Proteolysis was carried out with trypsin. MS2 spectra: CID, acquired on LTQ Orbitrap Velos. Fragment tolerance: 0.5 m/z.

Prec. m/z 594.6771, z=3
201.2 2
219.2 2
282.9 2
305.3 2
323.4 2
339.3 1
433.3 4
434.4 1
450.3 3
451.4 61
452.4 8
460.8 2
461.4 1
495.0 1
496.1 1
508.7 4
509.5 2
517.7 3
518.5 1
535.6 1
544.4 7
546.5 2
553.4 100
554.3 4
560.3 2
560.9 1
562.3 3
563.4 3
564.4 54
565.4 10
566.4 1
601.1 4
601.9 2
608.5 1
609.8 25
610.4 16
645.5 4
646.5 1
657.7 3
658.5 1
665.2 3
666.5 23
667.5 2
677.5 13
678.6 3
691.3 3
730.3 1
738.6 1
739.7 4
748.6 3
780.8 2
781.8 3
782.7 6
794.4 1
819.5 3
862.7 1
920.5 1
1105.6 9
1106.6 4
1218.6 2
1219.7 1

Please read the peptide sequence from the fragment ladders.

In neutral form, the 3+ precursor at m/z 594.6771 has a mass of 1781.009 Da.

y series, C-terminal residue first, counted from water plus a proton (19.018):
y1 451.4: +432.4 = K(+304.21)
y2 564.4: +113.0 = L/I
y3 677.5: +113.1 = L/I
y4 748.6: +71.1 = A
Step from the last y ion to MH+: 1033.4 = a stretch of undetermined residues

b-ion ladder, read starting at the N-terminus, from a single proton (1.007):
b2 562.3: +561.3 = a gap, perhaps A + W, or C(+57.02) + P, or E + Q, or R + T, after taking off the terminal +304.21
b3 691.3: +129.0 = E
b4 819.5: +128.2 = Q
b5 920.5: +101.0 = T
b7 1105.6: +185.1 = a gap, perhaps A + N, or G + Q
b8 1218.6: +113.0 = L/I
Gap from the last b ion to MH+ - H2O: 545.4 = a gap, perhaps K(+304.21) + L/I

The complement of y 748.6 lies 113.9 from b 920.5: N

Partial sequence: [561.3]EQTNALLK[iTRAQ8plex]. Read L as L or I.

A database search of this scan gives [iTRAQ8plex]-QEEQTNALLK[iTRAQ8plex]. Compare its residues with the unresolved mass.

Gap 561.3 -> [iTRAQ8plex]-QE (561.307)
Peptide mass: 1781.014 Da (calculated).

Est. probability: 99%
Fragment annotation: 451.4 y1, 452.4 y1 iso1, 508.7 b6-H2O^2, 553.4 b7^2, 562.3 b2, 564.4 y2, 565.4 y2 iso1, 601.1 b8-H2O^2, 609.8 b8^2, 666.5 b9^2 or y9-H2O^2, 677.5 y3, 678.6 y3 iso1, 691.3 b3, 748.6 y4, 819.5 b4, 920.5 b5, 1105.6 b7, 1106.6 b7 iso1, 1218.6 b8, 1219.7 b8 iso1